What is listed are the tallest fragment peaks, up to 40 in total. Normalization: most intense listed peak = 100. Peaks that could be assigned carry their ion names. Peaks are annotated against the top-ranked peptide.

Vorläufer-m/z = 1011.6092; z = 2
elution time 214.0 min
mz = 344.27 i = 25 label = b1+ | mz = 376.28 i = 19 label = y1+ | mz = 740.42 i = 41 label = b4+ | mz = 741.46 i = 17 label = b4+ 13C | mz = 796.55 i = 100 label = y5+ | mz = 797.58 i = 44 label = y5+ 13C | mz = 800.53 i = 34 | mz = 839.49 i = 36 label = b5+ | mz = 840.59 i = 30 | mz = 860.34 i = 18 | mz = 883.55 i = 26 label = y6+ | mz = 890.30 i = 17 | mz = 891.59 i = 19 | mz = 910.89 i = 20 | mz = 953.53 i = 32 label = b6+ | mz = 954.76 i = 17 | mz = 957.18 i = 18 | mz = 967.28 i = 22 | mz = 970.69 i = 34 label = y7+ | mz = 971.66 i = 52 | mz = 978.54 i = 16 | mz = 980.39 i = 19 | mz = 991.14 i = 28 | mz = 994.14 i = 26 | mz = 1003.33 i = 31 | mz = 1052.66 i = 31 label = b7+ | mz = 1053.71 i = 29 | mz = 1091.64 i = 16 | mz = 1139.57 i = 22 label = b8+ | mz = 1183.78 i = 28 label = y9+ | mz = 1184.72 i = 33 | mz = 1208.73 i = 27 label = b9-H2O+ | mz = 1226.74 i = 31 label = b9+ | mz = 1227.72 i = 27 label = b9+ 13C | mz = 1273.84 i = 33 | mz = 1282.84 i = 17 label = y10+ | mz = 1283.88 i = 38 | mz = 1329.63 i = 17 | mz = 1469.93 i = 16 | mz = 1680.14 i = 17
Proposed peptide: [+229.1629]-NPLWVNVSSPPLLK[+229.1629], probability 99%
Modifications: a TMT 6/10/11-plex tag on the N-terminus and a TMT 6/10/11-plex tag on K14 | Molecular formula: C90[13C]8H158N20[15N]2O23 | Monoisotopic mass: 2021.2079 Da | Precursor mass error: -2.0 ppm | Cleavages seen: 8 of 13 | From protein: Aldo-keto reductase family 1 member D1 (Akr1d1, P31210) | Residues: 227-240 | Organism: Rattus norvegicus | Observed mass: 2021.204 Da | Order taken from the database: P2-W4, P10-L13

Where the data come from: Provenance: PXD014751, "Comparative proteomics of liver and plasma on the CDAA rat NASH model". Organism(s): Rattus norvegicus. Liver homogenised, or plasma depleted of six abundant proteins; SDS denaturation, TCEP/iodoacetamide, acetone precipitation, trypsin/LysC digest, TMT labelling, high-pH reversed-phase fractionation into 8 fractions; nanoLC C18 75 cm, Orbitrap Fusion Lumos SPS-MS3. Experimental condition: strain: Han Wistar (RjHan:WI); time: 12 weeks on diet; diet: CDAA and CSAA animals mixed in one TMT plex. Digested with trypsin. Mass spectrometer Orbitrap Fusion Lumos, fragmentation CID. Expect fragment mass errors of up to 0.5 m/z.